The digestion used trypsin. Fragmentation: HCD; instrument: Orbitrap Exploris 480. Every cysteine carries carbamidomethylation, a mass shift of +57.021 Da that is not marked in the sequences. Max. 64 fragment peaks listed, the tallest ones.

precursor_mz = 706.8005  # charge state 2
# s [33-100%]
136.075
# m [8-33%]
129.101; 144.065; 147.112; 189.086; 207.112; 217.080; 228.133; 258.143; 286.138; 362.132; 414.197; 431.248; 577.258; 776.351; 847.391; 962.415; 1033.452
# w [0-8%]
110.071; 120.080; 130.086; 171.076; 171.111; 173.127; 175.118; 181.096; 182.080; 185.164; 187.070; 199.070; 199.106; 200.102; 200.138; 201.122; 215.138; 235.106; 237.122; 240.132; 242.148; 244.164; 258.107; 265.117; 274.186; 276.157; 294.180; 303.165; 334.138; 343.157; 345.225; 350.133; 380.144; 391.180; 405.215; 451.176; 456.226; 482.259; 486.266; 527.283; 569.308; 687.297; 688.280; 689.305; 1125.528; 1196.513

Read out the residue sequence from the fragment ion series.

The precursor's neutral mass is 1411.586 Da, given m/z 706.8005 and charge 2+.

From a start of water plus a proton (19.018), the y ions read from the C-terminal end:
y1 147.112: +128.094 = K
y2 276.157: +129.045 = E
y3 391.180: +115.023 = D
y4 577.258: +186.078 = W
y6 776.351: +199.093 = a gap that fits A + Q (order open)
y7 847.391: +71.040 = A
y8 962.415: +115.024 = D
y9 1033.452: +71.037 = A
y10 1196.513: +163.061 = Y
Last y ion to MH+: 216.08 = a gap that fits D + T, or E + S (order open)

b series, read from the N-terminus, starting from a proton (1.007):
b2 217.080: +216.073 = a gap that fits D + T, or E + S (order open)
b3 380.144: +163.064 = Y
b4 451.176: +71.032 = A

These singly charged ions give only part of the sequence: <216.073>YADA<199.093>WDEK.

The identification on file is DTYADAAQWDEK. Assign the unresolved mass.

216.073 Da is DT, whose residues add up to 216.075.
199.093 Da is AQ, whose residues add up to 199.096.
Calculated mass 1411.589 Da; observed 1411.586 Da.

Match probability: 99%
Interpreted peaks: 129.101 is y1-H2O+, 130.086 is y1-NH3+, 136.075 is imm Y, 147.112 is y1+, 187.070 is internal-AD, 189.086 is a2+, 199.070 is b2-H2O+, 200.102 is internal-AQ, 207.112 is internal-YA-CO, 217.080 is b2+, 235.106 is internal-YA, 237.122 is internal-TY-CO, 258.107 is internal-ADA, 258.143 is y2-H2O+, 265.117 is internal-TY, 276.157 is y2+, 350.133 is internal-YAD, 362.132 is b3-H2O+, 380.144 is b3+, 391.180 is y3+, 451.176 is b4+, 577.258 is y4+, 776.351 is y6+, 847.391 is y7+, 962.415 is y8+, 1033.452 is y9+, 1196.513 is y10+